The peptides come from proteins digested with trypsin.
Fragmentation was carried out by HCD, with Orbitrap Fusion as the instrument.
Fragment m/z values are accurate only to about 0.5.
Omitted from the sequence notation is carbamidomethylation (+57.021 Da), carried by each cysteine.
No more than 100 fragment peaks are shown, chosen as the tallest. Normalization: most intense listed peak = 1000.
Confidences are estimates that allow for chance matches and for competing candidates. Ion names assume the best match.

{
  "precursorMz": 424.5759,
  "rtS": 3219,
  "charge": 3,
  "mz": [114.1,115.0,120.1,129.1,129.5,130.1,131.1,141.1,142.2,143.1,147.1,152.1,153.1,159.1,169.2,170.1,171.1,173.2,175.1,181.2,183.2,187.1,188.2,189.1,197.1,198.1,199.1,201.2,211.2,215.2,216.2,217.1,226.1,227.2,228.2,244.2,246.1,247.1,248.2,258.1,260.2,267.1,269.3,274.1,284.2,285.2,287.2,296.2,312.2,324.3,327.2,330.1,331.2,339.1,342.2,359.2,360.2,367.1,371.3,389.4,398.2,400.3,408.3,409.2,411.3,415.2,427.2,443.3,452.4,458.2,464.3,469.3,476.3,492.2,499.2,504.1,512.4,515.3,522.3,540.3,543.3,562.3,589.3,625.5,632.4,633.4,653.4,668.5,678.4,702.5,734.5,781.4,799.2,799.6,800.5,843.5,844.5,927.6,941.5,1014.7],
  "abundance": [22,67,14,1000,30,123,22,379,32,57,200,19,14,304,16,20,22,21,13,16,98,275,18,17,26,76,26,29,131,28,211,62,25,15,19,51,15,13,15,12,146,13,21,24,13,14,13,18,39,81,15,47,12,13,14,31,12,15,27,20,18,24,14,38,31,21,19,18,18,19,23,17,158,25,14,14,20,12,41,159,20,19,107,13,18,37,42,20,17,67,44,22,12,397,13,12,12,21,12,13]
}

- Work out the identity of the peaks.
  m/z 147.1: y_1
m/z 260.2: y_2
m/z 389.4: y_3
m/z 476.3: y_4
m/z 589.3: y_5
m/z 702.5: y_6
m/z 799.6: y_7
m/z 400.3: y_7++
m/z 927.6: y_8
m/z 464.3: y_8++
m/z 187.1: b_2
m/z 129.1: y_1-H2O
m/z 371.3: y_3-H2O
m/z 159.1: a_2
m/z 800.5: y_7 M+1

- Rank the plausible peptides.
  ADASKPLLSEIK
Confidence in the match: 99%

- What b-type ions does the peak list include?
  b2.

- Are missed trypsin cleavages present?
  The peptide contains none.

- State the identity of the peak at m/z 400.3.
  The peak at m/z 400.3 is assigned to y_7++, which represents the last 7 residues (PLLSEIK), charge 2+.